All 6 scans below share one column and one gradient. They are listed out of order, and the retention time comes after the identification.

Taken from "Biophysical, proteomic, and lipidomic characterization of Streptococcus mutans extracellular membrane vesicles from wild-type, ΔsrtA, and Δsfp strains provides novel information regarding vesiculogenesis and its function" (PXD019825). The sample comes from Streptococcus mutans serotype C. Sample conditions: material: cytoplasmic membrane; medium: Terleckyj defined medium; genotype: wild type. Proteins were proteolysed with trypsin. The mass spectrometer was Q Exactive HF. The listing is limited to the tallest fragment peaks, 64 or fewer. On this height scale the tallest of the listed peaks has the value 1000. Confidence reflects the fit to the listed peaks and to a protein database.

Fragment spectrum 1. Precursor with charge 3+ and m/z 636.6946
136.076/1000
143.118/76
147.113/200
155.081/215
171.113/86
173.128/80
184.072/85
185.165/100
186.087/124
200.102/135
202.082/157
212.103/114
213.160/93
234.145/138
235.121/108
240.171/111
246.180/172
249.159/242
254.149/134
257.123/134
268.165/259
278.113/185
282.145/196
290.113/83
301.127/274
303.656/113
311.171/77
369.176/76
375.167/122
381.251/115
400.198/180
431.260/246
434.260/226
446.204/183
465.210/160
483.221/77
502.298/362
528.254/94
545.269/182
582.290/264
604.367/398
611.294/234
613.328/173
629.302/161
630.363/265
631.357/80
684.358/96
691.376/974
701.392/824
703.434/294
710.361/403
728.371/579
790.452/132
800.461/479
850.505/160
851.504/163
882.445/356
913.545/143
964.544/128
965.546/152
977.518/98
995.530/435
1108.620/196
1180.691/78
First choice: YHVQTVPGLLVAQAGQVK - firm
Peak annotations:
  147.11 y1
  246.18 y2
  431.26 y4
  502.30 y5
  701.39 y7
  800.46 y8
  913.55 y9
  301.13 b2
  400.20 b3
  528.25 b4
  629.30 b5
  728.37 b6
  882.45 b8
  995.53 b9
  1108.62 b10
  613.33 y6-NH3
  611.29 b5-H2O
  710.36 b6-H2O
  977.52 b9-H2O
  143.12 int(GL-CO)
  155.08 int(PG)
  171.11 int(GL)
  185.17 int(LV-CO)
  186.09 int(GQ)
  200.10 int(AQ)
  213.16 int(LV)
  254.15 int(VPG)
  257.12 int(QAG)
  268.17 int(PGL)
  381.25 int(PGLL)
  136.08 immonium Y
Retention time: 67.8 min

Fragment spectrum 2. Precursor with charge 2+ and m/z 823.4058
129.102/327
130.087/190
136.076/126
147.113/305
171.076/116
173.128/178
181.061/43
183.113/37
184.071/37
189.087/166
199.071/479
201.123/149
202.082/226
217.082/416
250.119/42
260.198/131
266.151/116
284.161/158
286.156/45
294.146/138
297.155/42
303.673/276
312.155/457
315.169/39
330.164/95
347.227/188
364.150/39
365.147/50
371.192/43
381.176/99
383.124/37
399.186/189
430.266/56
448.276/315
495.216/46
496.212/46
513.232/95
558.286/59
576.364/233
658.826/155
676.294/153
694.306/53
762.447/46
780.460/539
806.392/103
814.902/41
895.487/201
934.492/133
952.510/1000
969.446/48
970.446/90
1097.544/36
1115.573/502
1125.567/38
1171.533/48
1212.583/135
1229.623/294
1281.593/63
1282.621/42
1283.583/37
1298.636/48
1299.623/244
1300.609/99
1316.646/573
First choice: ESISNYGDGFKTSLK - firm
Peak annotations:
  147.11 y1
  260.20 y2
  347.23 y3
  448.28 y4
  576.36 y5
  780.46 y7
  895.49 y8
  952.51 y9
  1115.57 y10
  558.29 y10^2
  1229.62 y11
  1316.65 y12
  658.83 y12^2
  217.08 b2
  330.16 b3
  694.31 b6
  129.10 y1-H2O
  130.09 y1-NH3
  430.27 y4-H2O
  762.45 y7-H2O
  934.49 y9-H2O
  1097.54 y10-H2O
  1212.58 y11-NH3
  1298.64 y12-H2O
  1299.62 y12-NH3
  199.07 b2-H2O
  312.16 b3-H2O
  399.19 b4-H2O
  513.23 b5-H2O
  676.29 b6-H2O
  189.09 a2
  814.90 precursor-NH3^2
  173.13 int(SI-CO)
  183.11 int(SI-H2O)
  184.07 int(SN-H2O)
  201.12 int(SI)
  202.08 int(SN)
  365.15 int(SNY)
  136.08 immonium Y
Retention time: 49.5 min

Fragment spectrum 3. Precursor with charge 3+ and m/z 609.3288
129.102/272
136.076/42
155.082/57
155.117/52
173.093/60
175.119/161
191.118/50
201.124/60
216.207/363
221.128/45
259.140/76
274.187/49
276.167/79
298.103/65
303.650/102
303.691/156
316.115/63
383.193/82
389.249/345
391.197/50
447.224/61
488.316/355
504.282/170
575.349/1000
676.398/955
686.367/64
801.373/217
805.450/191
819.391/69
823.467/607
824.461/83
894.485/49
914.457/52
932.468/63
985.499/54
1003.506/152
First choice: EADIKFDLAFTSVLTR - firm
Peak annotations:
  175.12 y1
  276.17 y2
  389.25 y3
  488.32 y4
  575.35 y5
  676.40 y6
  823.47 y7
  316.12 b3
  819.39 b7
  932.47 b8
  1003.51 b9
  259.14 y2-NH3
  805.45 y7-H2O
  298.10 b3-H2O
  801.37 b7-H2O
  914.46 b8-H2O
  985.50 b9-H2O
  173.09 a2
  391.20 int(KFD)
  447.22 int(FDLA)
  504.28 int(DIKF)
Retention time: 122.5 min

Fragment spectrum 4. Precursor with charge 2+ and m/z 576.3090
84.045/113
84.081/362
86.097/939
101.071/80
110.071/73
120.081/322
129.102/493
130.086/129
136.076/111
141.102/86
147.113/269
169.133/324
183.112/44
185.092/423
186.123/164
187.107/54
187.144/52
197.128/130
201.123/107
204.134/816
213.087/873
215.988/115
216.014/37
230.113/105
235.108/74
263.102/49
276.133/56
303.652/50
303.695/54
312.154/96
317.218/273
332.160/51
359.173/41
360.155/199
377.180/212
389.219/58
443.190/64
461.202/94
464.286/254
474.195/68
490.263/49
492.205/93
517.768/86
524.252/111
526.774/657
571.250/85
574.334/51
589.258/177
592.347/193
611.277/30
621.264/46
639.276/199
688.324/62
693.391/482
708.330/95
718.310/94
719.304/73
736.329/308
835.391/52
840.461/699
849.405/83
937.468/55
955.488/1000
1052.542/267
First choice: VPDFTQFIGK - firm
Peak annotations:
  147.11 y1
  204.13 y2
  317.22 y3
  464.29 y4
  592.35 y5
  693.39 y6
  840.46 y7
  955.49 y8
  1052.54 y9
  526.77 y9^2
  197.13 b2
  312.15 b3
  688.32 b6
  835.39 b7
  129.10 y1-H2O
  130.09 y1-NH3
  186.12 y2-H2O
  187.11 y2-NH3
  937.47 y8-H2O
  517.77 y9-H2O^2
  169.13 a2
  185.09 int(PD-CO)
  213.09 int(PD)
  230.11 int(TQ)
  235.11 int(DF-CO)
  263.10 int(DF)
  276.13 int(QF)
  359.17 int(FTQ-H2O)
  360.16 int(PDF)
  377.18 int(FTQ)
  389.22 int(QFI)
  461.20 int(PDFT)
  490.26 int(TQFI)
  492.21 int(DFTQ)
  524.25 int(FTQF)
  589.26 int(PDFTQ)
  736.33 int(PDFTQF)
  84.05 immonium Q-NH3
  84.08 immonium K-NH3
  86.10 immonium L/I
  101.07 immonium Q
  120.08 immonium F
Retention time: 85.7 min

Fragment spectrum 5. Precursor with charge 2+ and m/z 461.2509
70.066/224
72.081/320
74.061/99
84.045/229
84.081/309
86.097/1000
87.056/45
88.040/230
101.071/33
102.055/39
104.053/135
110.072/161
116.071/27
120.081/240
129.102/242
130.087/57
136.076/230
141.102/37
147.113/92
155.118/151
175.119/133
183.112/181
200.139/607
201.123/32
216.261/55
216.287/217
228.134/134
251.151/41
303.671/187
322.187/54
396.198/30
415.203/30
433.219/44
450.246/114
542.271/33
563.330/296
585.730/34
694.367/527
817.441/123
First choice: NLMLQFR - firm
Peak annotations:
  175.12 y1
  322.19 y2
  450.25 y3
  563.33 y4
  694.37 y5
  228.13 b2
  433.22 y3-NH3
  87.06 a1
  200.14 a2
  84.05 immonium Q-NH3
  86.10 immonium L/I
  101.07 immonium Q
  104.05 immonium M
  120.08 immonium F
Retention time: 61.2 min

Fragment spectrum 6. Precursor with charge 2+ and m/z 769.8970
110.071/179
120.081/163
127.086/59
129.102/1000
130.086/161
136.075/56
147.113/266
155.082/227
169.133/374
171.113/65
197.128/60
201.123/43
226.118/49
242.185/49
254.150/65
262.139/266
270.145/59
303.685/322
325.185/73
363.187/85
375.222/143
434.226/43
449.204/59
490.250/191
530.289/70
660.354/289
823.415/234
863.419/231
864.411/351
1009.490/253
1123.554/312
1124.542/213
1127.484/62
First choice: SSIKNWYGIDLDK - firm
Peak annotations:
  147.11 y1
  262.14 y2
  375.22 y3
  490.25 y4
  660.35 y6
  823.42 y7
  1009.49 y8
  1123.55 y9
  530.29 b5
  129.10 y1-H2O
  130.09 y1-NH3
  270.15 b3-H2O
  449.20 int(YGID)
  136.08 immonium Y
Retention time: 64.2 min